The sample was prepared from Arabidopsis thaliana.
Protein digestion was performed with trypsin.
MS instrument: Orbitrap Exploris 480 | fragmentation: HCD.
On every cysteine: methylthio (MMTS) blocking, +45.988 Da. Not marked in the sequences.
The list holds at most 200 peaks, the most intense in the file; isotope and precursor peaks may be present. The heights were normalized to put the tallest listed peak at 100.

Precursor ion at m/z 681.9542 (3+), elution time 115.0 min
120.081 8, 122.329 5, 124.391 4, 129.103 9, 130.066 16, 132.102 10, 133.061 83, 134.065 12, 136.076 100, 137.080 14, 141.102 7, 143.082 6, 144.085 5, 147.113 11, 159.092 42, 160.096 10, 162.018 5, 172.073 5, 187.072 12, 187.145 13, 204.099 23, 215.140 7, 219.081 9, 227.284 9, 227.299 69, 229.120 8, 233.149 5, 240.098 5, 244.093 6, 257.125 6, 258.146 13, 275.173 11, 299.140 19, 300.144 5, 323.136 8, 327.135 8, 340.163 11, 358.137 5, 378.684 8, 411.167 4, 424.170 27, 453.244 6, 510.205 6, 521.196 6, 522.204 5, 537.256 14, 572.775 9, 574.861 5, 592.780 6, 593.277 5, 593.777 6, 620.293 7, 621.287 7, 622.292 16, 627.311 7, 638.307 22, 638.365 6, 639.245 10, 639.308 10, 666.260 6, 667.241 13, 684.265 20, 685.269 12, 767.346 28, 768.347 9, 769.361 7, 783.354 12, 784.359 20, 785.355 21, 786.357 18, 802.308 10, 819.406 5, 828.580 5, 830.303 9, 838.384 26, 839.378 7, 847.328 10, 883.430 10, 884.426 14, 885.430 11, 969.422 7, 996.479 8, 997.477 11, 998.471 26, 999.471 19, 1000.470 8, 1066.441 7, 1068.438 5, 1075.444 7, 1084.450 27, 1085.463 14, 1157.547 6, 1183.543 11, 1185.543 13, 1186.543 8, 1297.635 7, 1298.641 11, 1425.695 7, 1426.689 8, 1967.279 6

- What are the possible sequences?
  - YYGGNEYIDMAETLCQK: confident, 99%

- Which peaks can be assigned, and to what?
  y1 147.113 | y2 275.173 | y3 424.170 | y4 537.256 | y5 638.307 | y6 767.346 | y7 838.384 | y8 969.422 | y9 1084.450 | b2 327.135 | b6 684.265 | b7 847.328 | b9 1075.444 | y1-H2O 129.103 | y2-NH3 258.146 | y5-H2O 620.293 | y9-H2O 1066.441 | b6-H2O 666.260 | b6-NH3 667.241 | b7-NH3 830.303 | a2 299.140 | internal GGNE 358.137 | immonium Y 136.076 | immonium Y M+1 137.080 | a2 M+1 300.144 | y5 M+1 639.308 | b6 M+1 685.269 | y6 M+1 768.347 | y9 M+1 1085.463

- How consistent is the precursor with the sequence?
  The theoretical value, m/z 681.9547, yields a relative error of -0.8 ppm.